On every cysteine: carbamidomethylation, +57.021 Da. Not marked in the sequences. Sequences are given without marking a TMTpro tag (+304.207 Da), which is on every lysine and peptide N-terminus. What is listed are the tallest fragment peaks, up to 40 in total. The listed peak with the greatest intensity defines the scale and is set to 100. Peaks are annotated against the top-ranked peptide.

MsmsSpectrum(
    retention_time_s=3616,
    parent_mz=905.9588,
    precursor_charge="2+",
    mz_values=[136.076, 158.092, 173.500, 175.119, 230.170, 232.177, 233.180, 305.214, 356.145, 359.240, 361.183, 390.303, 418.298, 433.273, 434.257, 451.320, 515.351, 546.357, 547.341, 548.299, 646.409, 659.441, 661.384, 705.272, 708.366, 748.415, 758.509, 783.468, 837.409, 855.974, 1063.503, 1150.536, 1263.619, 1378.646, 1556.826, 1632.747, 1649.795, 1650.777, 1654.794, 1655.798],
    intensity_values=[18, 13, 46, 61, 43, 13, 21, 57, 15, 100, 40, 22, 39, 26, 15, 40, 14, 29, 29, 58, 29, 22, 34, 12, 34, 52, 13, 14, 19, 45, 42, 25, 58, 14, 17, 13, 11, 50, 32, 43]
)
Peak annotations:
175.119  y1 +R
359.240  y3 +LA
708.366  y6 +AYD
837.409  y7 +E
1063.503  y9 +PE
1150.536  y10 +S
1263.619  y11 +L
1378.646  y12 +D
433.273  b1 +Q
548.299  b2 +D
661.384  b3 +L
748.415  b4 +S
158.092  y1-NH3
356.145  internal PEE
705.272  internal PEEAYD
136.076  Imm-Y
305.214  tag ion
Best candidate: QDLSPEEAYDLAR
Confidence: confident
Formula: C72[13C]7H124N18[15N]2O28 | Theoretical neutral mass: 1809.9069 Da | Mass error: -2.2 ppm | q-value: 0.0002 | Precursor neutral mass: 1809.903 Da | Stretches of unproven order: P5-E6, A8-D10, L11-A12

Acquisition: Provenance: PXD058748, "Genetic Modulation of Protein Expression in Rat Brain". In terms of species, the sample is from Rattus norvegicus. Conditions of this sample: material: whole brain. Peptides were produced with trypsin as the protease. The instrument was Orbitrap Fusion, and the fragmentation method was HCD.